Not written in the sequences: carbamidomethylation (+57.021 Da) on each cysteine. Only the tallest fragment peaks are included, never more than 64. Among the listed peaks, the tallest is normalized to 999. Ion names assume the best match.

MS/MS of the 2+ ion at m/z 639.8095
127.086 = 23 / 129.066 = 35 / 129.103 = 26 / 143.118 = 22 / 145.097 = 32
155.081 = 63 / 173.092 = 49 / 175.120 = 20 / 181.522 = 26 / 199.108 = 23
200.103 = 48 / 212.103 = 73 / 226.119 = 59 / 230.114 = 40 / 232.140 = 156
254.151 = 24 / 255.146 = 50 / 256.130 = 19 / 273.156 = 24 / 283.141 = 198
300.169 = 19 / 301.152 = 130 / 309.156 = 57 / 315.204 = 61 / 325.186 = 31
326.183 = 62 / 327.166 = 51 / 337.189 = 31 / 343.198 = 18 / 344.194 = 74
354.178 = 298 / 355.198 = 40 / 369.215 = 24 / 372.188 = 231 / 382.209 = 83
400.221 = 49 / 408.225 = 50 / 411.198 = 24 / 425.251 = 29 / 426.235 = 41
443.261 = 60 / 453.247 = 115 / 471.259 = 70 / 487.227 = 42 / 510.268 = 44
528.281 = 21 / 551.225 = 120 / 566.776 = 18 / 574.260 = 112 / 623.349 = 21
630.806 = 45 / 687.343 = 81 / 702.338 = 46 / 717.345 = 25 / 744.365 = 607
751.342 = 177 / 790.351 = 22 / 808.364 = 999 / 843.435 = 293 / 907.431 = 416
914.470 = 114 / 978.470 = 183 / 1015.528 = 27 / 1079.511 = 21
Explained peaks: b2+ (129.066) | internal AT-CO (145.097) | internal AT-H2O (155.081) | internal AT (173.092) | y1+ (175.120) | b3+ (200.103) | internal GAT-H2O (212.103) | internal GAT (230.114) | y2+ (232.140) | a4+ (273.156) | b4-H2O+ (283.141) | b4+ (301.152) | internal ATAV (343.198) | a5+ (344.194) | b5-H2O+ (354.178) | b5+ (372.188) | a6+ (443.261) | b6-H2O+ (453.247) | b6+ (471.259) | y5-CH4SO+ (487.227) | b7-H2O+ (510.268) | b7+ (528.281) | y5+ (551.225) | y12-H2O++ (566.776) | y6-CH4SO+ (574.260) | b8-H2O+ (623.349) | precursor-H2O++ (630.806) | y7-CH4SO+ (687.343) | y8-CH4SO+ (744.365) | y7+ (751.342) | y8-H2O+ (790.351) | y8+ (808.364) | y9-CH4SO+ (843.435) | y9+ (907.431) | y10-CH4SO+ (914.470) | y10+ (978.470) | y11+ (1079.511)
ID: AGATAVGLSGM(ox)DGR
ID confidence: confident
Modifications: oxidation on M11 | Chemical formula: C50H87N17O20S | Calculated monoisotopic mass: 1277.6034 Da | Mass error: +0.8 ppm | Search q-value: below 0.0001 | Protein match: acetylglutamate kinase (KIW84_050929, A0A9D5AD54) | Protein positions: 171-184 | Species: Pisum sativum

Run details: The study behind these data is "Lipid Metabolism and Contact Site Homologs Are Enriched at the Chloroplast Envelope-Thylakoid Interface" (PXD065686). The sample material stems from Lathyrus oleraceus. Pea chloroplasts were lysed, and membranes were separated on discontinuous then continuous sucrose gradients. Fractions were TCA-precipitated, gel-loaded and digested in-gel with trypsin. Peptides were run by nano-LC-MS/MS on a CSH C18 column with an Orbitrap Eclipse and searched with Mascot. Conditions of this sample: material: chloroplast membrane fraction; extract: sucrose gradient membrane fraction, in-gel tryptic digest. Enzyme used for proteolysis: trypsin. The instrument used was Orbitrap Eclipse.